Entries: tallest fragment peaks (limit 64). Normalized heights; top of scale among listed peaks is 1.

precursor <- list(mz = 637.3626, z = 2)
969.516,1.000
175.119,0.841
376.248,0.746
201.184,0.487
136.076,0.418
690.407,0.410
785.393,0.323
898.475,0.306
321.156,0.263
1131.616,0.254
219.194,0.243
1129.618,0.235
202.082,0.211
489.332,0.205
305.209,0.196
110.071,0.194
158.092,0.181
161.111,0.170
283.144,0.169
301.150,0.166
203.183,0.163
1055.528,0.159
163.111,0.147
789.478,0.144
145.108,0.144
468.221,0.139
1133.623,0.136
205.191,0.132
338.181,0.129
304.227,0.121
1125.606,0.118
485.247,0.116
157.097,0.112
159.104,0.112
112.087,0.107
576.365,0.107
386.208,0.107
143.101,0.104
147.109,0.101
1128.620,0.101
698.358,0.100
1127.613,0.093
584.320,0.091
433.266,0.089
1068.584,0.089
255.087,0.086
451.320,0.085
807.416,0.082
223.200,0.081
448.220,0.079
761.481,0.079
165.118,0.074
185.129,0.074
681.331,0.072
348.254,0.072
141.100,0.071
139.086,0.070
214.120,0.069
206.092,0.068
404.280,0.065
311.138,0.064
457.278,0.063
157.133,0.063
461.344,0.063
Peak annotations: {"175.12": "y1 +R", "338.18": "y2 +Y", "485.25": "y3 +F", "584.32": "y4 +V", "698.36": "y5 +N", "785.39": "y6 +S", "898.48": "y7 +I", "376.25": "b1 +(+304.21)-A", "489.33": "b2 +I", "576.37": "b3 +S", "690.41": "b4 +N", "789.48": "b5 +V", "158.09": "y1-NH3", "321.16": "y2-NH3", "468.22": "y3-NH3", "681.33": "y5-NH3", "348.25": "a1", "761.48": "a5", "202.08": "int. SN", "214.12": "int. NV", "283.14": "int. FY-CO", "301.15": "int. SNV", "311.14": "int. FY", "448.22": "int. SNVF", "112.09": "imm R-NH3", "136.08": "imm Y", "305.21": "whole tag"}
Match: (+304.21)-AISNVFYR
Match confidence: 99%
Chemical formula: C52[13C]7H92N15[15N]O15
Theoretical neutral mass: 1272.7133 Da
Error: -2.1 ppm
Share of listed intensity explained: 51%
Bonds covered: 7 of 7
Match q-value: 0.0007
Protein's organism: Phaeodactylum tricornutum
Precursor neutral mass: 1272.711 Da
Residues the ladder does not order: none

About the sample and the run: Sample from Phaeodactylum tricornutum. Peptides were generated by digestion with trypsin. The instrument in this experiment was LTQ Orbitrap Velos.